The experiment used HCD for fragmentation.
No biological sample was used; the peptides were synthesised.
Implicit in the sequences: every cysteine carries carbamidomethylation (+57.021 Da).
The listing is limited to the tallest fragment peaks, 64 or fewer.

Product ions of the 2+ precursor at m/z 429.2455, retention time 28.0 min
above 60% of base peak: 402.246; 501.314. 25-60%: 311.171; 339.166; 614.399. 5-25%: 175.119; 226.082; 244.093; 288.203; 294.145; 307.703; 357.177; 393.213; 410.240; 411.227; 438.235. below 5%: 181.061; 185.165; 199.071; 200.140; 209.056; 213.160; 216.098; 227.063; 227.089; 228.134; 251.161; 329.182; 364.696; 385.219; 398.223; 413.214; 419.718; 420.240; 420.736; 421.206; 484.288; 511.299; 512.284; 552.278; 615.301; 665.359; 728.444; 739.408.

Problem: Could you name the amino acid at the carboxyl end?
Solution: Arginine, symbol R.

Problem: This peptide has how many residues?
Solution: A total of 7 residues.

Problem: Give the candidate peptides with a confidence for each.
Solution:
#1 ENIVNIR	firm

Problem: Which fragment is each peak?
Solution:
175.119  y1
185.165  int IV-CO
200.140  int NI-CO
213.160  int IV
216.098  a2
226.082  b2-H2O
227.063  b2-NH3
228.134  int NI
244.093  b2
251.161  y4^2+
288.203  y2
307.703  y5^2+
329.182  a3
339.166  b3-H2O
357.177  b3
385.219  y3-NH3
402.246  y3
420.240  p-H2O^2+
420.736  p-NH3^2+
438.235  b4-H2O
484.288  y4-NH3
501.314  y4
552.278  b5-H2O
614.399  y5
665.359  b6-H2O
728.444  y6

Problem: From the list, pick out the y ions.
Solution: y1, y2, y3, y4, y5 and y6.

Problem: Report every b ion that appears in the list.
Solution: b2 and b3.